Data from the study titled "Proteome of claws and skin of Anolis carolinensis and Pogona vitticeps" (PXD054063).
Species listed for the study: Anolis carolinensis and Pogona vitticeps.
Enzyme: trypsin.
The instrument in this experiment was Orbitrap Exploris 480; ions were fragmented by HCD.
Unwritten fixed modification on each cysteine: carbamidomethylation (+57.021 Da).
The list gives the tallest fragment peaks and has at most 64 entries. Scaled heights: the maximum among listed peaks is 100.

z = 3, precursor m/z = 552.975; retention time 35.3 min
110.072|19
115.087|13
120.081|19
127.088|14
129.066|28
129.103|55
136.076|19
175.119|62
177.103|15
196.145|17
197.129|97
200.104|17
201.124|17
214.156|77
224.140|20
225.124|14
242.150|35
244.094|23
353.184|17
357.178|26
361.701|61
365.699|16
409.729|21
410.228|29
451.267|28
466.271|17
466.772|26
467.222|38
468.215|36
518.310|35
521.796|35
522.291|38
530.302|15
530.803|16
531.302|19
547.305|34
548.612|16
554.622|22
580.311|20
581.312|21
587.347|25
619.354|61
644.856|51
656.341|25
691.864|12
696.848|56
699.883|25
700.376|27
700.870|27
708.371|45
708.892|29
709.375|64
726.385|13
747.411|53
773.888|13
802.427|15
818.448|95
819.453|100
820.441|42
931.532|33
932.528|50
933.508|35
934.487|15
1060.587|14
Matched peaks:
mz,ion
175.119,y1
518.310,y4
619.354,y5
747.411,y6
818.448,y7
409.729,y7^2
931.532,y8
466.271,y8^2
530.302,y9^2
242.150,b2
726.385,b6
365.699,y6-17^2
224.140,b2-18
225.124,b2-17
353.184,b3-17
467.222,b4-18
468.215,b4-17
580.311,b5-18
214.156,a2
547.305,precursor-17^3
357.178,IQD internal
530.803,y9^2 iso1
531.302,y9^2 iso2
819.453,y7 iso1
First choice: QIQDLQIAQTSKQR
Confidence: very high
PTMs: none | Molecular formula: C69H121N23O24 | Matched intensity: 42% | Precursor neutral mass: 1655.903 Da | Stretches of unproven order: Q1-I2, Q3-L5, S11-Q13